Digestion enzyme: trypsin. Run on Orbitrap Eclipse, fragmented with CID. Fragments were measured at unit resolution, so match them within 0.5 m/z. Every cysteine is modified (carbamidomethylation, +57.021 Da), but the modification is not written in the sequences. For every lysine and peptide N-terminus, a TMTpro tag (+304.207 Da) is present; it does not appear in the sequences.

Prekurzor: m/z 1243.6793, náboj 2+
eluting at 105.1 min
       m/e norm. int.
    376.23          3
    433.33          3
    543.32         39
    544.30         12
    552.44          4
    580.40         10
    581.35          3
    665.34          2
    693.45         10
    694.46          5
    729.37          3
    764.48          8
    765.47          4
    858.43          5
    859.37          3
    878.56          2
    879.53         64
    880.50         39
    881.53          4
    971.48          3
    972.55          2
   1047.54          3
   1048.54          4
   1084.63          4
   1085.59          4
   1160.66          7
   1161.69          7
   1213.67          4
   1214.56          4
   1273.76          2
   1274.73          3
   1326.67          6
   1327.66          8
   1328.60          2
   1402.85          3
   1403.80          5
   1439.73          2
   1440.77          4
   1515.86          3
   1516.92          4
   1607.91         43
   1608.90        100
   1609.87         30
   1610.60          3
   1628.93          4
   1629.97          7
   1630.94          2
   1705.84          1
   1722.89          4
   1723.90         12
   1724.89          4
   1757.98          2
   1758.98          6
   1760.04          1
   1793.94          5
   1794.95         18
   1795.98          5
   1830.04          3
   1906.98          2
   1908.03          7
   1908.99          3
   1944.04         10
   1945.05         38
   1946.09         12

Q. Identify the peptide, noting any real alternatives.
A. AGFIADPAILELIEADPEAAR [0.99]

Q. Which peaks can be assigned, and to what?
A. y5 = 543.32; y7 = 729.37; y8 = 858.43; y9 = 971.48; y10 = 1084.63; y11 = 1213.67; y12 = 1326.67; y15 = 1607.91; y16 = 1722.89; y17 = 1793.94; b1 = 376.23; b2 = 433.33; b3 = 580.40; b4 = 693.45; b5 = 764.48; b6 = 879.53; b8 = 1047.54; b9 = 1160.66; b10 = 1273.76; b11 = 1402.85; b12 = 1515.86; b13 = 1628.93; b14 = 1757.98; b16 = 1944.04; a3 = 552.44; y5 13C = 544.30; b3 13C = 581.35; b4 13C = 694.46; b5 13C = 765.47; y8 13C = 859.37; b6 13C = 880.50; y9 13C = 972.55

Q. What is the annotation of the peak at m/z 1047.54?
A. The peak at m/z 1047.54 comes from b8, that is, the first 8 residues (AGFIADPA), charge 1+.

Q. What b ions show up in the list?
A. b1, b2, b3, b4, b5, b6, b8, b9, b10, b11, b12, b13, b14 and b16.

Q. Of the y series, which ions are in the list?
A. y5, y7, y8, y9, y10, y11, y12, y15, y16 and y17.